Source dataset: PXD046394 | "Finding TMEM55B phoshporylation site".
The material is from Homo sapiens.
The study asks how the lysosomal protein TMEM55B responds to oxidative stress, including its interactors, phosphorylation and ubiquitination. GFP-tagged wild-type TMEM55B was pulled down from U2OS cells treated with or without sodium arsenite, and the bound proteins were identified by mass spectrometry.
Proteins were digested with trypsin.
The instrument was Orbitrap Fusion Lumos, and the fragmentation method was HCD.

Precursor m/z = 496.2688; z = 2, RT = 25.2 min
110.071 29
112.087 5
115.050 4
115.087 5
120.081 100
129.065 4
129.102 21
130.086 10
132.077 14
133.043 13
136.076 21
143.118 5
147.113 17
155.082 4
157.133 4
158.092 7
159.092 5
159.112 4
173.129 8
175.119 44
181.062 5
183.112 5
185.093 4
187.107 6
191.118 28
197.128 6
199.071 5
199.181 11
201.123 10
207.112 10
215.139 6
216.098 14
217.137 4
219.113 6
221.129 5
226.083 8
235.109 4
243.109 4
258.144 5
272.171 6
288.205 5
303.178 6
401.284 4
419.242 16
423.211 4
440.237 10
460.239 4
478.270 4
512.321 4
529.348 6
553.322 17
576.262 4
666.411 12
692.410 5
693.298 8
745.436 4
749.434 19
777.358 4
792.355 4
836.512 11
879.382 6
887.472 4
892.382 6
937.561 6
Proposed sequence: NQGYQLLR - 0.99
Mods: none
Theoretical neutral mass: 990.5247 Da
Precursor mass error: -1.6 ppm
Matched intensity: 20%
Bond coverage: 6 of 7
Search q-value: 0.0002
Observed mass: 990.523 Da
Order not fixed by the main ion series: N1-Q2
Fragment ions: {"R-NH3 immonium": 112.087, "Y immonium": 136.076, "y1-NH3": 158.092, "y1": 175.119, "b2-NH3": 226.083, "b2": 243.109, "y2": 288.205, "y3": 401.284, "y4-NH3": 512.321, "y4": 529.348, "y5": 692.410, "y6": 749.434}